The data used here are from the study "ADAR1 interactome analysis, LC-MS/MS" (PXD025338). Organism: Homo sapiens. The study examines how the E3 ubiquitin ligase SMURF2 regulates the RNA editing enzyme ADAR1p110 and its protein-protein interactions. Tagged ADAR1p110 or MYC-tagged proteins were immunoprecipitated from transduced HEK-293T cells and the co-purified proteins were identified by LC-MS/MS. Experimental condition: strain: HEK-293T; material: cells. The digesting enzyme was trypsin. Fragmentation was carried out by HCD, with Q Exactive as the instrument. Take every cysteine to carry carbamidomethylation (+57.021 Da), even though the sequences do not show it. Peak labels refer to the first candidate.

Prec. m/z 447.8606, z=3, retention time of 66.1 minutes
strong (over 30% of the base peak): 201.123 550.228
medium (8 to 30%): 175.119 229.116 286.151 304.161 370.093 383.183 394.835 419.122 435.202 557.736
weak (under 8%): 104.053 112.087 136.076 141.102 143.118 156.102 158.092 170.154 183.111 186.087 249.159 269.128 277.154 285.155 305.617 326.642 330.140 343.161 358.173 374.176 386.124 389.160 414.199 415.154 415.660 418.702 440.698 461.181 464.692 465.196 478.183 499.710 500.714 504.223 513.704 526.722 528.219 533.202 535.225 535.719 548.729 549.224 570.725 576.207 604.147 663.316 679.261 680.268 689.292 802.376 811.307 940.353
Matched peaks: none made
Rank 1: not identified
Neutral mass: 1340.560 Da